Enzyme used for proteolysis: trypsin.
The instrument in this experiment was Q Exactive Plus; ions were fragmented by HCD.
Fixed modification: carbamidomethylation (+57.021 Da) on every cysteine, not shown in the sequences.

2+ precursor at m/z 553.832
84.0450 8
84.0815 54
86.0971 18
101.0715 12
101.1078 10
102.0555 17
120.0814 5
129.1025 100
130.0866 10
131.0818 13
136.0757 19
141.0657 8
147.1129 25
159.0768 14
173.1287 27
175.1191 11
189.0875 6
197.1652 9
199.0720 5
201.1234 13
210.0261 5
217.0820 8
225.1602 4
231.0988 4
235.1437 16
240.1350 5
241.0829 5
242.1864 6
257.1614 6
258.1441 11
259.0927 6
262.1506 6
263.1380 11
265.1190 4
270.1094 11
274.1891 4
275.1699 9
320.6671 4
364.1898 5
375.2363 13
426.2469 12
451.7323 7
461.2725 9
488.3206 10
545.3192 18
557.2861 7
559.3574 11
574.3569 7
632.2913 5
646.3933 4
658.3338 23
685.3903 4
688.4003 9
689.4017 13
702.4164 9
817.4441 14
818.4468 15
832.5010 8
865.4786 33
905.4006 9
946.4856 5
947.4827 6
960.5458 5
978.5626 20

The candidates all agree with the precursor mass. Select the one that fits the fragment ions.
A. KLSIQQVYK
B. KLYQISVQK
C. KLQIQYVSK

Result: B, KLYQISVQK. In terms of matched b and y ions, the counts are 5 for A, 11 for B and 5 for C.

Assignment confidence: 0.99
Assignments:
* 147.1129 = y1
* 275.1699 = y2
* 461.2725 = y4
* 574.3569 = y5
* 702.4164 = y6
* 865.4786 = y7
* 978.5626 = y8
* 242.1864 = b2
* 646.3933 = b5
* 832.5010 = b7
* 960.5458 = b8
* 129.1025 = y1-18
* 130.0866 = y1-17
* 257.1614 = y2-18
* 258.1441 = y2-17
* 685.3903 = y6-17
* 225.1602 = b2-17
* 101.1078 = a1
* 545.3192 = precursor-17^2+
* 84.0450 = imm(Q-17)
* 84.0815 = imm(K-17)
* 86.0971 = imm(L/I)
* 101.0715 = imm(Q)
* 136.0757 = imm(Y)